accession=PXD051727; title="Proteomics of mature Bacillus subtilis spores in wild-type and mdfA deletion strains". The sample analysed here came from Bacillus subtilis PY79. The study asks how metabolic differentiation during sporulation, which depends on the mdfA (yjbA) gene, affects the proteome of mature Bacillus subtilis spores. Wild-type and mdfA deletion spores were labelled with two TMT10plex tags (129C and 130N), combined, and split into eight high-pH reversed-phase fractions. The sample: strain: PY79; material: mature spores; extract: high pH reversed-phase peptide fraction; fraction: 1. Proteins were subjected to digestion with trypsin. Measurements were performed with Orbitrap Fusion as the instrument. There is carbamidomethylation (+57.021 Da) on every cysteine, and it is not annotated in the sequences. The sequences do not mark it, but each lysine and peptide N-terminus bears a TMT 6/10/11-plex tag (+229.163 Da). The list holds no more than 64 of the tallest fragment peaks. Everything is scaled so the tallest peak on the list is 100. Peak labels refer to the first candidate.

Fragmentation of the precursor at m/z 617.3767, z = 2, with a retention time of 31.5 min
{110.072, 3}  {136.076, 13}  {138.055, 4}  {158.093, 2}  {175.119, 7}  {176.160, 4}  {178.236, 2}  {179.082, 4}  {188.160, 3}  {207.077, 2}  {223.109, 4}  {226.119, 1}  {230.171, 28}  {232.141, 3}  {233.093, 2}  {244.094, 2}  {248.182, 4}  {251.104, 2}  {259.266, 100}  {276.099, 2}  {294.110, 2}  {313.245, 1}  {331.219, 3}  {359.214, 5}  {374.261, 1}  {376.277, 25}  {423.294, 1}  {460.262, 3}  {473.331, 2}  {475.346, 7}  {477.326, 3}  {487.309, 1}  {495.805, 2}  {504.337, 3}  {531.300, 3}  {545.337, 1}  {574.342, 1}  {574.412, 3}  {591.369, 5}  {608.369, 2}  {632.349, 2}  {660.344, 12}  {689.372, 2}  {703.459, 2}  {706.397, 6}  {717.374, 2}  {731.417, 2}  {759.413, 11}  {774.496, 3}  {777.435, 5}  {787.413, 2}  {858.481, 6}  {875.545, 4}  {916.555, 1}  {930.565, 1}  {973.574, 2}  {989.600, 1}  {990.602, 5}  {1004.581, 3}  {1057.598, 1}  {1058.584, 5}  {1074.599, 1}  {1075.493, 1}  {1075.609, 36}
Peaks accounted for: 376.277 is y1; 475.346 is y2; 574.412 is y3; 703.459 is y4; 774.496 is y5; 875.545 is y6; 359.214 is b1; 460.262 is b2; 531.300 is b3; 660.344 is b4; 759.413 is b5; 858.481 is b6; 331.219 is a1; 632.349 is a4; 731.417 is a5; 608.369 is parent-18(2+); 230.171 is intact tag
Suggested sequence: ETAEVVK
Probability: 0.99
Formula: C49[13C]8H98N10[15N]2O17; Monoisotopic mass: 1232.7382 Da; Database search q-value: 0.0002; Organism: Bacillus subtilis; Precursor neutral mass: 1232.739 Da